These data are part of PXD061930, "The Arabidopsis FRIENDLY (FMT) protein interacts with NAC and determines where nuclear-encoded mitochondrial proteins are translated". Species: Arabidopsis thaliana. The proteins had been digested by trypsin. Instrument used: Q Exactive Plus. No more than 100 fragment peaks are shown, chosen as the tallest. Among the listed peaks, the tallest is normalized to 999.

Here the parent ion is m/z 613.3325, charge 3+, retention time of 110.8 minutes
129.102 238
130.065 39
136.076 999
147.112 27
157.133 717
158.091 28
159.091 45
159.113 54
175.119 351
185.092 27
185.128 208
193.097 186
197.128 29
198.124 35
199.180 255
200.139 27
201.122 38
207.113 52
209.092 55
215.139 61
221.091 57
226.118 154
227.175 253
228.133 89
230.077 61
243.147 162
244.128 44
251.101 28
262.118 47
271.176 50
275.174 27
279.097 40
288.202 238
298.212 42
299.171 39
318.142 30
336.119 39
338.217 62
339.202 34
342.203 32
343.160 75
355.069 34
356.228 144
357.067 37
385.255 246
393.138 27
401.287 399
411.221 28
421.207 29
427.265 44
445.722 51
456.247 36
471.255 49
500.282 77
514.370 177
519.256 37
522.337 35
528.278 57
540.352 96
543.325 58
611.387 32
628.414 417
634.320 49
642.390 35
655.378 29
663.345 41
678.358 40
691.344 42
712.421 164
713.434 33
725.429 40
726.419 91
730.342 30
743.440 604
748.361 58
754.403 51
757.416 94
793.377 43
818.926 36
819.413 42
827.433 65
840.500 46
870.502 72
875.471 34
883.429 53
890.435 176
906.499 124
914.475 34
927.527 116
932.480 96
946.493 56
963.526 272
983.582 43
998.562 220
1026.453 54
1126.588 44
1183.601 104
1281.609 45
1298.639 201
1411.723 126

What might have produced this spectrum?
AINKLN[Deamidated]GYGYDNLILR, probability 99%

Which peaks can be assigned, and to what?
136.076 = immonium Y; 157.133 = a2; 158.091 = y1-NH3; 175.119 = y1; 185.128 = b2; 193.097 = int. GY-CO; 199.180 = int. LI-CO; 200.139 = int. IN-CO; 221.091 = int. GY; 227.175 = int. LI; 228.133 = int. IN; 230.077 = int. DN; 243.147 = int. NK; 251.101 = int. YD-CO; 271.176 = a3; 279.097 = int. YD; 288.202 = y2; 299.171 = b3; 336.119 = int. N[Deamidated]GY; 343.160 = int. DNL; 356.228 = int. INK; 393.138 = int. YDN; 401.287 = y3; 427.265 = b4; 456.247 = int. DNLI; 471.255 = int. NKLN[Deamidated]; 514.370 = y4; 522.337 = b5-H2O; 540.352 = b5; 611.387 = y5-NH3; 628.414 = y5; 655.378 = b6; 725.429 = y6-H2O; 726.419 = y6-NH3; 743.440 = y6; 818.926 = y14-NH3^2; 827.433 = y14^2; 906.499 = y7; 914.475 = b9-H2O; 932.480 = b9; 946.493 = y8-NH3; 963.526 = y8; 1126.588 = y9; 1183.601 = y10; 1281.609 = y11-NH3; 1298.639 = y11; 1411.723 = y12

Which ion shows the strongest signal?
What appears at m/z 136.076 is immonium Y, namely the immonium ion of tyrosine.